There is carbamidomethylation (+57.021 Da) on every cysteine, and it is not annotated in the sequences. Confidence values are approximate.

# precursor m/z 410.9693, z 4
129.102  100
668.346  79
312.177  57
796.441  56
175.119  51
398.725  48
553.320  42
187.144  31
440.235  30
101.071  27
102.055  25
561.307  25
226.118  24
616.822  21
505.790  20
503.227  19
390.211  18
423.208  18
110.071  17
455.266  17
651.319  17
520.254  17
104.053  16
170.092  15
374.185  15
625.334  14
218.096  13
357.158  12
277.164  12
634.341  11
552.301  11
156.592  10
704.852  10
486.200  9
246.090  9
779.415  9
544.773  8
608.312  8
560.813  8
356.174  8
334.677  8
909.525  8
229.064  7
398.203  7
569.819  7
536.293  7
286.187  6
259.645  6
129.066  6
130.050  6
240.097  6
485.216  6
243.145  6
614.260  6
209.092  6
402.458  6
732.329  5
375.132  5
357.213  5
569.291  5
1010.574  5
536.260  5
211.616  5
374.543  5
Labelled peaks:
  101.07 immonium Q
  102.06 immonium E
  104.05 immonium M
  110.07 immonium H
  156.59 y2(2+)
  175.12 y1
  218.10 int. NM-28
  226.12 b2-17
  243.15 b2
  246.09 int. NM
  277.16 y4(2+)
  312.18 y2
  334.68 y5(2+)
  356.17 b3-18
  357.16 b3-17
  357.21 int. IKD
  374.19 b3
  375.13 int. NME
  390.21 y6-17(2+)
  398.73 y6(2+)
  423.21 b7(2+)
  440.24 y3
  455.27 y7(2+)
  485.22 b4-18
  486.20 b4-17
  503.23 b4
  505.79 y8(2+)
  536.26 b9-17(2+)
  536.29 y4-17
  544.77 b9(2+)
  553.32 y4
  560.81 y9-18(2+)
  561.31 y9-17(2+)
  569.82 y9(2+)
  614.26 b5-17
  625.33 y10-18(2+)
  634.34 y10(2+)
  651.32 y5-17
  668.35 y5
  732.33 b6
  779.42 y6-17
  796.44 y6
  909.53 y7
  1010.57 y8
Shortlist:
1. KNMEQTIKDLQHR, almost certain, 99%
Modifications: none; Monoisotopic mass: 1639.8464 Da; Precursor error: +1.0 ppm; Intensity explained: 74%; Bonds covered: 11 of 12; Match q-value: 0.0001; Neutral mass: 1639.848 Da

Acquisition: The sample was prepared from Homo sapiens. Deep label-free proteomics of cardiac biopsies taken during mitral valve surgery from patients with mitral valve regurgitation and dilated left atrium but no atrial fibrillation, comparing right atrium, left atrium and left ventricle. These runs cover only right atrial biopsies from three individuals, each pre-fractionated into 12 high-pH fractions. Recorded for this sample: material: right atrium biopsy; clinical group: mitral valve regurgitation; fraction: 5. Proteins were digested with trypsin. The measurements used Q Exactive as the mass spectrometer and HCD for fragmentation.